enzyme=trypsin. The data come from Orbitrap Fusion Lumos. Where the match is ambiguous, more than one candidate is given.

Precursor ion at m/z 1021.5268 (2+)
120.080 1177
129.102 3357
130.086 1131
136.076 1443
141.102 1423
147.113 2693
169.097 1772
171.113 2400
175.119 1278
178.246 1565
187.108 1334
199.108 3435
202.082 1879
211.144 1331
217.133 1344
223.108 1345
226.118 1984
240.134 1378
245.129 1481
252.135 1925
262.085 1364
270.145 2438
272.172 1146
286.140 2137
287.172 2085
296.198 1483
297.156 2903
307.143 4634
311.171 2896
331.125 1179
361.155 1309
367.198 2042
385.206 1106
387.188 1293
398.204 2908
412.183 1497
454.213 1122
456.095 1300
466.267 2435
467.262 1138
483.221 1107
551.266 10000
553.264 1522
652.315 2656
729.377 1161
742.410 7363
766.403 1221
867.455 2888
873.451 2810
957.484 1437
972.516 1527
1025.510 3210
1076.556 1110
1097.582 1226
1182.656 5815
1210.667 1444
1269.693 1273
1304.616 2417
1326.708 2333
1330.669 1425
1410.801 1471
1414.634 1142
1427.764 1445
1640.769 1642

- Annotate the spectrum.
  147.113  y1
742.410  y7
873.451  y8
972.516  y9
1182.656  y11
1269.693  y12
1326.708  y13
1427.764  y14
171.113  b2
286.140  b3
385.206  b4
129.102  y1-H2O
130.086  y1-NH3
367.198  b4-H2O
226.118  PAG internal
483.221  PAGEQ internal

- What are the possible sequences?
  GLDVETTGSPIVMPAGEQIK - 0.99

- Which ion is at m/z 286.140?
  Ion b3 is the peak at m/z 286.140: the first 3 residues (GLD), charge 1+.

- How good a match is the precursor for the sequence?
  Theory gives m/z 1021.5274; the error is then -0.5 ppm.

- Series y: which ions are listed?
  y1, y7, y8, y9, y11, y12, y13 and y14.

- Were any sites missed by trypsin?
  Zero.